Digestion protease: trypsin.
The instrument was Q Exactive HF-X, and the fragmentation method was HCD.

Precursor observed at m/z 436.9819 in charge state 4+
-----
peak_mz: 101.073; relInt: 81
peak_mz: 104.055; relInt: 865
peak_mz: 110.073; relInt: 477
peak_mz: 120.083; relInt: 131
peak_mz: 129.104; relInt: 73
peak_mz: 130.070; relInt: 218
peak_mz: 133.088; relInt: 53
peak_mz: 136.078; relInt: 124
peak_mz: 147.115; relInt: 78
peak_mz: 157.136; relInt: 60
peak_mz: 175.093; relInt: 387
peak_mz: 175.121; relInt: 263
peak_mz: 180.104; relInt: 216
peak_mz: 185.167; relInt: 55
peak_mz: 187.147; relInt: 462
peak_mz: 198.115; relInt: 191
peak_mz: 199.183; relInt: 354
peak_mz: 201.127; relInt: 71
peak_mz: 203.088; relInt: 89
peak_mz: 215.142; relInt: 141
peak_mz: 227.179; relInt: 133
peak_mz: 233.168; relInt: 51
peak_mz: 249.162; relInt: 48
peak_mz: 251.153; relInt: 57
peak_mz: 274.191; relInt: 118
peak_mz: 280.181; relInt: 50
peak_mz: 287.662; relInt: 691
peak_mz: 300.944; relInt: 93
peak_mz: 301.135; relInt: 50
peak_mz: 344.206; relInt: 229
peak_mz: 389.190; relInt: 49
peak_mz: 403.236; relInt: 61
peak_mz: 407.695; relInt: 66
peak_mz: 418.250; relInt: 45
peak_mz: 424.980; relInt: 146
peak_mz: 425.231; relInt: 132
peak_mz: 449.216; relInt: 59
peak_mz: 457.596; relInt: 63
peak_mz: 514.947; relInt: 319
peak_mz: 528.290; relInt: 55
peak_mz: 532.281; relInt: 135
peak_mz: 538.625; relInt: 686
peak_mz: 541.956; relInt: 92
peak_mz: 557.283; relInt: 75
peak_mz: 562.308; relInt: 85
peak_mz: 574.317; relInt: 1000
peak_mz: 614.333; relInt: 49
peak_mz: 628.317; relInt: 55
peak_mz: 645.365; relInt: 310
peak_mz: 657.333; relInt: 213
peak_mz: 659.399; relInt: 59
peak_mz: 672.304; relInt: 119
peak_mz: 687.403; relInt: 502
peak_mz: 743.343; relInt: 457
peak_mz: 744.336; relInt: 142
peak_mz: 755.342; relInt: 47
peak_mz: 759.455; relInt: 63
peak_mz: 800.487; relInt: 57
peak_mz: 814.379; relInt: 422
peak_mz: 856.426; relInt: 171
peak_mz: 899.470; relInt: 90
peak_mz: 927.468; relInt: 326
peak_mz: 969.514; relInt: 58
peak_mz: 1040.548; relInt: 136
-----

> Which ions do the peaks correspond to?
175.121 = y1 +R; 274.191 = y2 +V; 574.317 = y4 +HY; 287.662 = y4²⁺; 687.403 = y5 +I; 344.206 = y5²⁺; 800.487 = y6 +I; 457.596 = y11³⁺; 514.947 = y13³⁺ +GD; 538.625 = y14³⁺ +A; 203.088 = b2 +MA; 175.093 = a2; 199.183 = internal II-CO; 227.179 = internal II; 251.153 = internal IH; 301.135 = internal HY; 104.055 = imm. M; 110.073 = imm. H; 136.078 = imm. Y

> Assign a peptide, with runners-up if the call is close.
MAGDRLDDAIIHYVR 99%

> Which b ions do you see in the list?
b2.